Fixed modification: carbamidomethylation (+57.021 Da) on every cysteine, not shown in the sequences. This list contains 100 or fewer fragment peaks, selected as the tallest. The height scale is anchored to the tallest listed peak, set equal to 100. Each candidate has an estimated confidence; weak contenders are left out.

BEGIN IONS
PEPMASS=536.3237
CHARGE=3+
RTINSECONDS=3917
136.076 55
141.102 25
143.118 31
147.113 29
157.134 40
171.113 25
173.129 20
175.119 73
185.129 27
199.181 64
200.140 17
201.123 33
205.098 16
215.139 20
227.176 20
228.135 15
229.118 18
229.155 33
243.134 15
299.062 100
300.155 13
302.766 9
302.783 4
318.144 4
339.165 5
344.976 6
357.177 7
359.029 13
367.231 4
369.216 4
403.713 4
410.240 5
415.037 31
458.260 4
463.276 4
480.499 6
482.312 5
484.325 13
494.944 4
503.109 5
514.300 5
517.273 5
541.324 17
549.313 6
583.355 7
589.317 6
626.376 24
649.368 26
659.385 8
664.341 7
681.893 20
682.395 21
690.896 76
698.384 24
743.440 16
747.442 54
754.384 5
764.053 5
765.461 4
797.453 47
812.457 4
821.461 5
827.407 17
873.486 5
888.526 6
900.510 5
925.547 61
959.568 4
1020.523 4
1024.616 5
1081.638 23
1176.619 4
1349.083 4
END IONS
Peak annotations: a2 = 199.18; b2 = 227.18; internal-GLG = 228.14; y2 = 229.16; internal-LEG = 300.16; internal-EGLG = 357.18; y8++ = 463.28; y10++ = 541.32; y12++ = 626.38; y13-H2O++ = 681.89; y13-H2O++ 13C = 682.40; y13++ = 690.90; y6 = 698.38; y14++ = 747.44; y7 = 797.45; y8 = 925.55; y10 = 1081.64
Likeliest peptide: ILEGLGVKVDRPTPL (almost certain)
Modified residues: none | Chemical formula: C73H127N19O21 | Share of listed intensity explained: 38% | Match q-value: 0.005 | Specificity: one end was not made by the enzyme | Order taken from the database: G4-L5, G6-V7, D10-T13, P14-L15

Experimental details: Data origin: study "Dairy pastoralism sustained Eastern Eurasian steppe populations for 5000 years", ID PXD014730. Cleavage enzyme: trypsin. MS instrument: Q Exactive.